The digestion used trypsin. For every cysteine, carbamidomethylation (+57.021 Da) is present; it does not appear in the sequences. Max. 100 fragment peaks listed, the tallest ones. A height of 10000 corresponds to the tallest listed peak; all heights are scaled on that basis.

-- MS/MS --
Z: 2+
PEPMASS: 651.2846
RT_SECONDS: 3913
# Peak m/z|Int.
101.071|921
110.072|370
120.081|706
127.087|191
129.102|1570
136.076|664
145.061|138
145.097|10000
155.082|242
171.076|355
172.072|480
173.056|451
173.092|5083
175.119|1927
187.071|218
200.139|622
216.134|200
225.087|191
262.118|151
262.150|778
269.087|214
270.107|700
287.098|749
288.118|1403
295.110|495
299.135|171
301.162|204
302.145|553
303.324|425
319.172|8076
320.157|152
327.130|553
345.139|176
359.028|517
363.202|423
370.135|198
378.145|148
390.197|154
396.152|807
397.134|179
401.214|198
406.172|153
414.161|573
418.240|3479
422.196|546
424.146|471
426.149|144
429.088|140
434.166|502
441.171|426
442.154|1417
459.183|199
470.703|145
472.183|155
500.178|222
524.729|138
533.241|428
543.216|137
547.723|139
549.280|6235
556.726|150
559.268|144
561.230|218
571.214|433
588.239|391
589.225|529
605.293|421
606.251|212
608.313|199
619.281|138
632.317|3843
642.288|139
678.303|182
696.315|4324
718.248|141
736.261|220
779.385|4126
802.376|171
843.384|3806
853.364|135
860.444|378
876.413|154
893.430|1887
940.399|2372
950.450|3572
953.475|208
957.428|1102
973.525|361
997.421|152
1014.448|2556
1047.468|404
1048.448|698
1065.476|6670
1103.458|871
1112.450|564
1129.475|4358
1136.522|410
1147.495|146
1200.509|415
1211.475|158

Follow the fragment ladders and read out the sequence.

A precursor at m/z 651.2846 with charge 2+ means a neutral mass of 1300.555 Da.

y ladder as read from the C-terminus, with water plus a proton (19.018) as the base:
y1 175.119: +156.101 = R
y2 262.150: +87.031 = S
y3 319.172: +57.022 = G
y4 418.240: +99.068 = V
y5 549.280: +131.040 = M
y6 696.315: +147.035 = M(+15.99)
y7 843.384: +147.069 = F
y8 957.428: +114.044 = N
y9 1014.448: +57.020 = G
y10 1129.475: +115.027 = D
y11 1200.509: +71.034 = A
Going from the last y ion to the whole peptide (MH+): 101.05 = T

Series: b; read from: N-terminus; start: a proton (1.007):
b2 173.092: +172.085 = a gap that may be A + T (this step gives no order)
b3 288.118: +115.026 = D
b4 345.139: +57.021 = G
b5 459.183: +114.044 = N
b6 606.251: +147.068 = F

TADGNFM[Oxidation]MVGSR matches; calculated mass 1300.554 Da.

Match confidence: 99%
Peak labels: y1 = 175.119; y2 = 262.150; y3 = 319.172; y4 = 418.240; y5 = 549.280; y6 = 696.315; y7 = 843.384; y7(2+) = 422.196; y8 = 957.428; y9 = 1014.448; y10 = 1129.475; y11 = 1200.509; b2 = 173.092; b3 = 288.118; b4 = 345.139; b5 = 459.183; b6 = 606.251; y3-H2O = 301.162; y3-NH3 = 302.145; y4-NH3 = 401.214; y6-CH4SO = 632.317; y6-H2O = 678.303; y7-CH4SO = 779.385; y7-CH4SO(2+) = 390.197; y8-CH4SO = 893.430; y8-NH3 = 940.399; y8-NH3(2+) = 470.703; y9-CH4SO = 950.450; y9-NH3 = 997.421; y10-CH4SO = 1065.476; y10-NH3 = 1112.450; y10-NH3(2+) = 556.726; b2-H2O = 155.082; b3-H2O = 270.107; b4-H2O = 327.130; b5-H2O = 441.171; b5-NH3 = 442.154; b6-H2O = 588.239; b6-NH3 = 589.225; b7-NH3 = 736.261; a2 = 145.097; p-CH4SO(2+) = 619.281; internal GS = 145.061; internal GN = 172.072; internal DG = 173.056; internal AD = 187.071; internal NF = 262.118; internal DGN = 287.098; internal FM[Oxidation] = 295.110; internal FM[Oxidation]M = 426.149; internal DGNF = 434.166; Imm-F = 120.081